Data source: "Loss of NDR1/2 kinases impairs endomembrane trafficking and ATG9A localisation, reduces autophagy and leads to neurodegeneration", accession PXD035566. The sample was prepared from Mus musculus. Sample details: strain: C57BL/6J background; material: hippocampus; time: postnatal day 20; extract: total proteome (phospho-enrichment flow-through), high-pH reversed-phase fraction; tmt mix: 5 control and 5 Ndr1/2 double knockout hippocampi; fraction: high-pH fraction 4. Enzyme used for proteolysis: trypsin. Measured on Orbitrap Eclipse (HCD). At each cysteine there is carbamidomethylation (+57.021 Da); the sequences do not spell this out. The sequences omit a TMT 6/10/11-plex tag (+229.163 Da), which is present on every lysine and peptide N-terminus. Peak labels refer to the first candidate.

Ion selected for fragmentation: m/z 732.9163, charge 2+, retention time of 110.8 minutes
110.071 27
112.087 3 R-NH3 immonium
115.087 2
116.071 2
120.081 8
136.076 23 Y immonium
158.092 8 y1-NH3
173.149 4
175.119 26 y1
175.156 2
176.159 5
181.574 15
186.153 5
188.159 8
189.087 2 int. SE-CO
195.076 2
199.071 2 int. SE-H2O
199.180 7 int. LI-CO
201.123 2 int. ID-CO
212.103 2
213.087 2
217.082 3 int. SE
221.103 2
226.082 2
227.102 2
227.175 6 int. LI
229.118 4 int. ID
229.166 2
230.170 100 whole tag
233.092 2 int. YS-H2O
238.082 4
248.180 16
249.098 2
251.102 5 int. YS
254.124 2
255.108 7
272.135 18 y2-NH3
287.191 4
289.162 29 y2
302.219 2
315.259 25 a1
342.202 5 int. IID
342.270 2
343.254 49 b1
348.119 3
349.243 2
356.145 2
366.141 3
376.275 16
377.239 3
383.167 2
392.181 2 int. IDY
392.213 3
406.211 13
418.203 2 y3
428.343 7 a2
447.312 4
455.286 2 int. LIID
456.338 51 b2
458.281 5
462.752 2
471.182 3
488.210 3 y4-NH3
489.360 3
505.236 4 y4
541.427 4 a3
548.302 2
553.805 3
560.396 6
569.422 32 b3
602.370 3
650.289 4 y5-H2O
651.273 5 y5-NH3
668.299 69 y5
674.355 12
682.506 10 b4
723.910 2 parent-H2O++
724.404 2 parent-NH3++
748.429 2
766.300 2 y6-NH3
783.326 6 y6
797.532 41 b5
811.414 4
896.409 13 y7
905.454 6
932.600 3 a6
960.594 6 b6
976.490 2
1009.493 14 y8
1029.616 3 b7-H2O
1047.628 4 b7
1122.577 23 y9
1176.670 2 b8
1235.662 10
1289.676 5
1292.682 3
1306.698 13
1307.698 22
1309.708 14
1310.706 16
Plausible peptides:
#1 LLIIDYSENR, 99%
Matched intensity: 66%
Cleavages seen: 9 of 9
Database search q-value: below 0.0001
Protein match: Plexin-A2 (Plxna2, P70207)
Position in protein: 116-125
Order taken from the database: none